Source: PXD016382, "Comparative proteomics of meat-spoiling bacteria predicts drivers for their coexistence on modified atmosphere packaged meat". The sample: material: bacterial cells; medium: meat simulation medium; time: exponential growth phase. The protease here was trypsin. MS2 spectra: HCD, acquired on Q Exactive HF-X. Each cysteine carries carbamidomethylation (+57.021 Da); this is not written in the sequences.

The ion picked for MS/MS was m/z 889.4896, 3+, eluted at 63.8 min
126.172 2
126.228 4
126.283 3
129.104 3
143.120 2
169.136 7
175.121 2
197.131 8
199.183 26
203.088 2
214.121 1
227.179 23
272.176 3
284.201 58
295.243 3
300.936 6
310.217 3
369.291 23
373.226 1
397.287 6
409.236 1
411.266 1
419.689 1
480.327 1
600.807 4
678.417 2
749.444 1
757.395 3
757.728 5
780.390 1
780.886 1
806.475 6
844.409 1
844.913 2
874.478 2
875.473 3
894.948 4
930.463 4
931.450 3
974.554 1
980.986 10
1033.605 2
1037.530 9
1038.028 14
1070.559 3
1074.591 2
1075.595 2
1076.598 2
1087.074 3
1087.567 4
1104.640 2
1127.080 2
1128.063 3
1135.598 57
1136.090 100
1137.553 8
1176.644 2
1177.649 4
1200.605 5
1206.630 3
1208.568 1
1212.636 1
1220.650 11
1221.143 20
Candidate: LLGLPVITATQMLDSMQNNPRPTR
Reliability: good
PTMs: none
Elemental formula: C114H196N34O35S2
Calculated monoisotopic mass: 2665.4044 Da
Precursor error: +16.0 ppm
Intensity explained: 59%
Cleavages seen: 13 of 23
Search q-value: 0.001
Protein match: Pyruvate kinase (pyk, A0A1D2LXA8)
Organism: Brochothrix thermosphacta
Precursor neutral mass: 2665.447 Da
Cleavage: one end was not made by the enzyme
Explained peaks:
126.172 2 none
126.228 4 none
126.283 3 none
129.104 3 none
143.120 2 none
169.136 7 none
175.121 2 y1
197.131 8 none
199.183 26 a2
203.088 2 none
214.121 1 none
227.179 23 b2
272.176 3 none
284.201 58 b3
295.243 3 none
300.936 6 none
310.217 3 int LPV
369.291 23 a4
373.226 1 y3
397.287 6 b4
409.236 1 none
411.266 1 int PVIT
419.689 1 none
480.327 1 none
600.807 4 y10(2+)
678.417 2 none
749.444 1 none
757.395 3 none
757.728 5 none
780.390 1 y13(2+)
780.886 1 y13(2+) 13C
806.475 6 none
844.409 1 y14(2+)
844.913 2 y14(2+) 13C
874.478 2 none
875.473 3 none
894.948 4 y15(2+)
930.463 4 y16(2+)
931.450 3 none
974.554 1 none
980.986 10 y17(2+)
1033.605 2 none
1037.530 9 y18(2+)
1038.028 14 y18(2+) 13C
1070.559 3 none
1074.591 2 none
1075.595 2 none
1076.598 2 none
1087.074 3 y19(2+)
1087.567 4 y19(2+) 13C
1104.640 2 none
1127.080 2 y20-17(2+)
1128.063 3 none
1135.598 57 y20(2+)
1136.090 100 none
1137.553 8 none
1176.644 2 none
1177.649 4 none
1200.605 5 y10
1206.630 3 none
1208.568 1 none
1212.636 1 none
1220.650 11 y22(2+)
1221.143 20 y22(2+) 13C